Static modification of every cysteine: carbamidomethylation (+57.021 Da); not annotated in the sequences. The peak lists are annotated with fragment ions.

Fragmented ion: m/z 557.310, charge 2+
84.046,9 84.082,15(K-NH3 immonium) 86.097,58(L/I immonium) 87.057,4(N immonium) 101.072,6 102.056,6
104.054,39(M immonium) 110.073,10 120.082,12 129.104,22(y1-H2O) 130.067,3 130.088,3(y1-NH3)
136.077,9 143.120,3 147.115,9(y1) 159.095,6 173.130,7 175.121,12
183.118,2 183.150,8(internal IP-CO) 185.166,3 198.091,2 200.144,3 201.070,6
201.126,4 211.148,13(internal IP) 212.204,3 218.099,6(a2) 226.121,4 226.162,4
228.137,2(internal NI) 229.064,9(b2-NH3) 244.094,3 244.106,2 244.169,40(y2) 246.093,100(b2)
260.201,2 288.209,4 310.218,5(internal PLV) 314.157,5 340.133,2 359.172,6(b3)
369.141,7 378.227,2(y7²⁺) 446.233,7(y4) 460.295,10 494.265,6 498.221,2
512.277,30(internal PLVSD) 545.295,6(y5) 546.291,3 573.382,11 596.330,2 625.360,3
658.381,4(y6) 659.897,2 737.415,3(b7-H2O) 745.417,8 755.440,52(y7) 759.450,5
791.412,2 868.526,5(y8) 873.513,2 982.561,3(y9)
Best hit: MNIPLVSDPK
Probability correct: 0.99
Chemical formula: C49H84N12O15S; Monoisotopic mass: 1112.5900 Da; Matched intensity: 70%; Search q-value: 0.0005; Protein match: Peroxiredoxin-1 (PRDX1, Q06830); Position in protein: 100-109; Taxon: Homo sapiens; Cleavage: one end was not made by the enzyme; Residues the ladder does not order: S7-D8

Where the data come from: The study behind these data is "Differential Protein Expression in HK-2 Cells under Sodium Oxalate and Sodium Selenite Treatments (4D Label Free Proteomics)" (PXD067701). The origin of the sample is Homo sapiens. Sample conditions: strain: HK-2; material: cells. The digest was prepared with trypsin. The instrument was Q Exactive, and the fragmentation method was HCD.